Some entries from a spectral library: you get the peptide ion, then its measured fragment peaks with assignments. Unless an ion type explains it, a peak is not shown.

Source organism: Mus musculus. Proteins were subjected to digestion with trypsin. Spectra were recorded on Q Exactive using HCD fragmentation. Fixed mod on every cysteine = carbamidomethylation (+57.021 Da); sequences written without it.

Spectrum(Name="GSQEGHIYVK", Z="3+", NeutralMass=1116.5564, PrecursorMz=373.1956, mass=np.array([84.045,84.081,86.097,101.071,102.055,110.072,117.066,127.050,129.102,130.087,136.076,145.061,147.113,246.182,358.709,409.245,414.224,478.252,478.747,522.334]), rel=np.array([0.14,0.30,1.00,0.18,0.05,0.15,0.24,0.05,0.38,0.26,0.14,0.16,0.41,0.09,0.06,0.08,0.09,0.06,0.18,0.05]), assignment=["Imm-E-H2O","Imm-K-NH3","Imm-L/I","Imm-Q","Imm-E","Imm-H","a2","b2-H2O","y1-H2O","y1-NH3","Imm-Y","b2","y1","y2","y6++","y3","y7-H2O++","y8-H2O++","y8-NH3++","y4"])
Estimated probability: 99%

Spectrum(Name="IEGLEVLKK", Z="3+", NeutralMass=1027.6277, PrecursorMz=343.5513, mass=np.array([72.081,74.060,84.045,84.081,86.097,102.055,129.102,130.086,143.118,147.113,171.113,201.124,215.139,229.118,242.186,243.134,275.209,300.155,388.295,393.757,449.277,487.360,598.396,616.401]), rel=np.array([0.11,0.07,0.05,0.13,1.00,0.10,0.18,0.06,0.13,0.11,0.04,0.01,0.06,0.01,0.04,0.03,0.03,0.03,0.05,0.04,0.05,0.04,0.03,0.04]), assignment=["Imm-V","y1++","Imm-E-H2O","Imm-K-NH3","Imm-L/I","Imm-E","y1-H2O","y1-NH3","int GL-CO","y1","int GL","int EV-CO","a2","int EV","int LK","b2","y2","b3","y3","y7++","y8-H2O++","y4","y5-H2O","y5"])
Estimated probability: 99%

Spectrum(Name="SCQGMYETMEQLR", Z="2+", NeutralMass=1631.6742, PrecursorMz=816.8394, mass=np.array([136.076,175.119,186.088,220.075,248.070,288.203,376.128,416.263,433.150,545.306,676.345,777.393,906.438,1051.485,1069.503,1200.540,1257.566,1368.603,1385.629]), rel=np.array([0.25,0.40,0.13,0.17,0.51,0.13,0.11,0.13,0.25,0.22,0.22,0.58,0.67,0.15,0.79,0.31,1.00,0.11,0.38]), assignment=["Imm-Y","y1","int QG","a2","b2","y2","b3","y3","b4","y4","y5","y6","y7","y8-H2O","y8","y9","y10","y11-NH3","y11"])
Estimated probability: 90%

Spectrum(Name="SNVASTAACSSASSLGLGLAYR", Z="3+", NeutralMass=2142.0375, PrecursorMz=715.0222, mass=np.array([171.113,174.088,175.119,185.056,202.083,242.151,273.156,301.151,321.157,331.160,338.183,355.161,372.189,392.193,409.220,459.219,522.304,542.259,579.326,613.297,614.278,631.309,684.325,685.318,692.410,702.342,749.432,862.365,862.515,949.553,1036.583,1281.690,1441.711]), rel=np.array([0.03,0.03,0.13,0.04,0.62,0.02,0.05,0.35,0.04,0.03,0.15,0.04,0.16,0.03,0.18,0.05,0.12,0.03,0.69,0.06,0.03,0.06,0.03,0.04,0.20,0.06,1.00,0.03,0.20,0.18,0.26,0.11,0.04]), assignment=["int VA","a2","y1","b2-NH3","b2","int GLA","a3","b3","y2-NH3","int ASTA","y2","b4-NH3","b4","y3-NH3","y3","b5","y4","b6-H2O","y5","b7-H2O","b7-NH3","b7","b8-H2O","b8-NH3","y6","b8","y7","b9","y8","y9","y10","y13","y14"])
Estimated probability: 99%

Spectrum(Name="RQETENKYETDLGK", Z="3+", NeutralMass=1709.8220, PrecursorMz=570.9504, mass=np.array([129.103,130.087,136.076,147.113,204.135,317.220,525.257,565.270,644.311,662.337,758.348,825.413,886.438]), rel=np.array([1.00,0.17,0.35,0.44,0.23,0.21,0.09,0.27,0.22,0.15,0.17,0.15,0.11]), assignment=["y1-H2O","y1-NH3","Imm-Y","y1","y2","y3","b8++","parent-NH3+++","b5","y6","b6","y7","b7"])
Estimated probability: 99%